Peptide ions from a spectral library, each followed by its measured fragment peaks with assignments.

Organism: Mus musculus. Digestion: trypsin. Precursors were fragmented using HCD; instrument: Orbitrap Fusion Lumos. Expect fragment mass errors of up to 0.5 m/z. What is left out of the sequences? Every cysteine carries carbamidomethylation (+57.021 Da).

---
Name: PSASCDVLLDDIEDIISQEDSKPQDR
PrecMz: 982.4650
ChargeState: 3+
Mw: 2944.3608
mass: [147.1,167.1,175.2,343.1,515.2,595.3,694.0,705.2,730.2,784.4,795.1,830.3,842.8,850.5,853.4,883.0,887.4,903.4,910.3,919.8,944.5,956.6,964.3,973.6,974.4,976.8,977.2,1040.5,1059.0,1115.9,1165.0,1189.4,1190.6,1222.0,1265.8,1293.6,1302.6,1345.6,1353.6,1381.5]
I: [0.32,0.29,0.34,0.28,0.83,0.29,0.28,0.32,0.30,0.33,0.30,0.35,0.35,0.33,0.39,0.29,0.28,0.33,0.32,0.44,0.34,0.30,1.00,0.36,0.50,0.57,0.60,0.37,0.40,0.72,0.28,0.38,0.29,0.29,0.28,0.31,0.38,0.53,0.37,0.30]
annotation: [null,"b2-H2O","y1","b4","y4","y10++",null,null,"y6",null,null,"b8 or y14++",null,null,null,null,"y15++",null,null,null,"y16++",null,null,null,"y8",null,null,null,"y18++",null,"y20++","y10","y10 isotope","y21++",null,null,"y11","y23++",null,"y24++"]
Estimated confidence: near certain